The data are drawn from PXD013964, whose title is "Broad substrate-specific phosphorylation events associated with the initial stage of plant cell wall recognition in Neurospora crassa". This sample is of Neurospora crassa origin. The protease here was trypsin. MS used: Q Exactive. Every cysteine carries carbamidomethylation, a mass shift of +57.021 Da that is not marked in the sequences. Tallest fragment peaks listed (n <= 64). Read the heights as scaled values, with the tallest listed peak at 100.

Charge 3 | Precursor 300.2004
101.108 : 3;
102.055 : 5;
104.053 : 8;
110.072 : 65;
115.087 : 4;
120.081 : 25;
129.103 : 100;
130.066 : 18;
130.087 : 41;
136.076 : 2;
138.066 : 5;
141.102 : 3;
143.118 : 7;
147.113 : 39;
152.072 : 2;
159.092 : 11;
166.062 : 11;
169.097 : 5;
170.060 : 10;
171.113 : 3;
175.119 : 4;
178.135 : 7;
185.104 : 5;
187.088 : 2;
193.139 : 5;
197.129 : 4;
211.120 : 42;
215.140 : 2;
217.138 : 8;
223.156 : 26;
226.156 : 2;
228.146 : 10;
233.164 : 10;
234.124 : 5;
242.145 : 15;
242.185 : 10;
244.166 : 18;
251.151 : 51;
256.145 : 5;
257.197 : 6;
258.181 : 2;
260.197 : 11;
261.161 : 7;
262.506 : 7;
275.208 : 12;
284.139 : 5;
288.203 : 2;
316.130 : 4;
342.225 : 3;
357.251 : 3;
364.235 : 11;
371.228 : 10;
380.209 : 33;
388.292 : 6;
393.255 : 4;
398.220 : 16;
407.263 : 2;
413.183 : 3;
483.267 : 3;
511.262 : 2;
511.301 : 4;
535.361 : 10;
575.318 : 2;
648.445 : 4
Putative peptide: IHLFLKK (confidence 0.99)
Modified residues: none
Molecular formula: C45H75N11O8
Precursor mass error: -0.7 ppm
Matched intensity: 56%
Cleavages seen: 6 of 6
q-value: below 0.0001
Protein match: glycine--tRNA ligase (NCU00405, Q7RYQ5)
Taxon: Neurospora crassa
Observed mass: 897.579 Da
Fragment assignments:
101.108 : 3 "K immonium";
102.055 : 5 "?";
104.053 : 8 "?";
110.072 : 65 "H immonium";
115.087 : 4 "?";
120.081 : 25 "F immonium";
129.103 : 100 "y1-H2O";
130.066 : 18 "?";
130.087 : 41 "y1-NH3";
136.076 : 2 "?";
138.066 : 5 "?";
141.102 : 3 "?";
143.118 : 7 "?";
147.113 : 39 "y1";
152.072 : 2 "?";
159.092 : 11 "?";
166.062 : 11 "?";
169.097 : 5 "?";
170.060 : 10 "?";
171.113 : 3 "?";
175.119 : 4 "?";
178.135 : 7 "?";
185.104 : 5 "?";
187.088 : 2 "?";
193.139 : 5 "?";
197.129 : 4 "?";
211.120 : 42 "?";
215.140 : 2 "?";
217.138 : 8 "?";
223.156 : 26 "a2";
226.156 : 2 "?";
228.146 : 10 "?";
233.164 : 10 "?";
234.124 : 5 "?";
242.145 : 15 "?";
242.185 : 10 "?";
244.166 : 18 "?";
251.151 : 51 "b2";
256.145 : 5 "?";
257.197 : 6 "y2-H2O";
258.181 : 2 "y2-NH3";
260.197 : 11 "?";
261.161 : 7 "?";
262.506 : 7 "y6+++";
275.208 : 12 "y2";
284.139 : 5 "?";
288.203 : 2 "?";
316.130 : 4 "?";
342.225 : 3 "?";
357.251 : 3 "?";
364.235 : 11 "b3";
371.228 : 10 "?";
380.209 : 33 "?";
388.292 : 6 "y3";
393.255 : 4 "y6++";
398.220 : 16 "internal HLF";
407.263 : 2 "?";
413.183 : 3 "?";
483.267 : 3 "?";
511.262 : 2 "?";
511.301 : 4 "b4";
535.361 : 10 "y4";
575.318 : 2 "?";
648.445 : 4 "y5"